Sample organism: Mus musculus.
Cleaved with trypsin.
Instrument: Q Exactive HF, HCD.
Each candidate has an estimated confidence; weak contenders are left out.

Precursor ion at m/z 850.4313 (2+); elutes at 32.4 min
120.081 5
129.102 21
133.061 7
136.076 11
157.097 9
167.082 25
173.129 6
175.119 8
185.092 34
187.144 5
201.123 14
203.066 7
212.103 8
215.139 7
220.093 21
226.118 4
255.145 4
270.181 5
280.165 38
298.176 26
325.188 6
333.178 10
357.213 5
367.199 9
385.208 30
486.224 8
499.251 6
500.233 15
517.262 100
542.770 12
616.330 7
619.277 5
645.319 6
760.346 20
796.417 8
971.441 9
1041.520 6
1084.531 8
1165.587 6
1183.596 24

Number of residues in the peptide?
Residue count: 17.

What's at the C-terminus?
It is asparagine (N).

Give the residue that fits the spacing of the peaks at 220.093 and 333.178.
The step is 113.085; leucine or isoleucine (L/I) has residue mass 113.084 and matches it.

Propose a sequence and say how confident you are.
AASGTKEDPNLVPSISN (99%)

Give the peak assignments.
y_1 at 133.061; int PS-CO at 157.097; int PS-H2O at 167.082; int SI-CO at 173.129; int PS at 185.092; int SI at 201.123; y_2-NH3 at 203.066; b_3-H2O at 212.103; y_2 at 220.093; int PSI-H2O at 280.165; int PSI at 298.176; int PNL at 325.188; y_3 at 333.178; int PSIS at 385.208; b_10^2+ at 486.224; b_6-NH3 at 499.251; y_5-NH3 at 500.233; y_5 at 517.262; b_11^2+ at 542.770; y_6 at 616.330; b_7 at 645.319; b_8 at 760.346; b_10 at 971.441; b_11 at 1084.531; b_12-H2O at 1165.587; b_12 at 1183.596

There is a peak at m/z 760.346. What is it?
The annotation at m/z 760.346 is b_8, which stands for the first 8 residues (AASGTKED), charge 1+.

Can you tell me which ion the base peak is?
What appears at m/z 517.262 is y_5, namely the last 5 residues (PSISN), charge 1+.